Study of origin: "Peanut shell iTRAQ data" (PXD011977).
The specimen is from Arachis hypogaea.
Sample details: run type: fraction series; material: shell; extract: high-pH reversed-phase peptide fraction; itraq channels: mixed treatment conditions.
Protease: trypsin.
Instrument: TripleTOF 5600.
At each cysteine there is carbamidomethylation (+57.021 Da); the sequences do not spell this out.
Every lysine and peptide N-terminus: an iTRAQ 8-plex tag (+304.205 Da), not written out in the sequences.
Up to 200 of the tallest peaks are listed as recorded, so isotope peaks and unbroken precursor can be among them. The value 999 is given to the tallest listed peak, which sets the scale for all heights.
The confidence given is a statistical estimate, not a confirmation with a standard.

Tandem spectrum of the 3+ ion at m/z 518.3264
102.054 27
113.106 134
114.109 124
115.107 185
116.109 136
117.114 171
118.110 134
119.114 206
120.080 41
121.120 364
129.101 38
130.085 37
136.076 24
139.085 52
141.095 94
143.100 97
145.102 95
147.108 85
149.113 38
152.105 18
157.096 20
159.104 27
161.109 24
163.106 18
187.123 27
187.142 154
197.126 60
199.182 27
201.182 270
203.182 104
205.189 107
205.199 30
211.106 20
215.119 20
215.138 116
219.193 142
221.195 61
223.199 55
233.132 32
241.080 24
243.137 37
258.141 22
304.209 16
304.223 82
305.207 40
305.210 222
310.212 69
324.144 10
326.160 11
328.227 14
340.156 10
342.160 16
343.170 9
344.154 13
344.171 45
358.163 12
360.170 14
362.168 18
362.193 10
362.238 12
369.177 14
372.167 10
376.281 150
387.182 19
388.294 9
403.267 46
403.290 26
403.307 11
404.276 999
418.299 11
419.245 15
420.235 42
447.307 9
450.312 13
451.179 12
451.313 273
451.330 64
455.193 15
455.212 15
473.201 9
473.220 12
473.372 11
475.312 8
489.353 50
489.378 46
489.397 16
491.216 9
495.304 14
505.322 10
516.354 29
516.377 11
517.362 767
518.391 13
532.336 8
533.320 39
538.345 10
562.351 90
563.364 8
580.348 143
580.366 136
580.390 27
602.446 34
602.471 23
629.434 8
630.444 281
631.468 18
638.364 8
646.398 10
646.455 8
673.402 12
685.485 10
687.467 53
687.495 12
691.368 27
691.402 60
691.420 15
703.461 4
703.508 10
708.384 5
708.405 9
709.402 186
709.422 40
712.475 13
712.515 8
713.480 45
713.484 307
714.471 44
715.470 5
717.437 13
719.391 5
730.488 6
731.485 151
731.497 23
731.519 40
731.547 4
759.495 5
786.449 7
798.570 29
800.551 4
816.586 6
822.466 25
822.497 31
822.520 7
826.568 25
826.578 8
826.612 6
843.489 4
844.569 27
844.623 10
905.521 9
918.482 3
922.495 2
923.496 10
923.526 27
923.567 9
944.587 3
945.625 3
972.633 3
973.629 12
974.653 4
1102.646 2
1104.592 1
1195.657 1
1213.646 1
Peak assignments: 451.313 y1; 580.366 y2; 709.402 y3; 822.497 y4; 923.526 y5; 404.276 b1; 630.444 b3; 731.497 b4; 844.569 b5; 973.629 b6; 1102.646 b7; 562.351 y2-H2O; 691.402 y3-H2O; 905.521 y5-H2O; 713.484 b4-H2O; 826.568 b5-H2O; 376.281 a1; 489.378 a2; 602.446 a3; 816.586 a5; 945.625 a6; 187.142 internal LT-CO; 197.126 internal LT-H2O; 215.138 internal LT; 473.220 internal TLEE; 102.054 imm. E; 305.210 intact tag; 113.106 reporter; 114.109 reporter; 115.107 reporter; 116.109 reporter; 117.114 reporter; 118.110 reporter; 119.114 reporter; 121.120 reporter
ID: VLLTLEEK (confident, 99%)
Modified residues: only the fixed ones
Molecular formula: C57[13C]14H125N15[15N]2O20
Error: -7.9 ppm
Intensity explained: 52%
Bond coverage: 6 of 7
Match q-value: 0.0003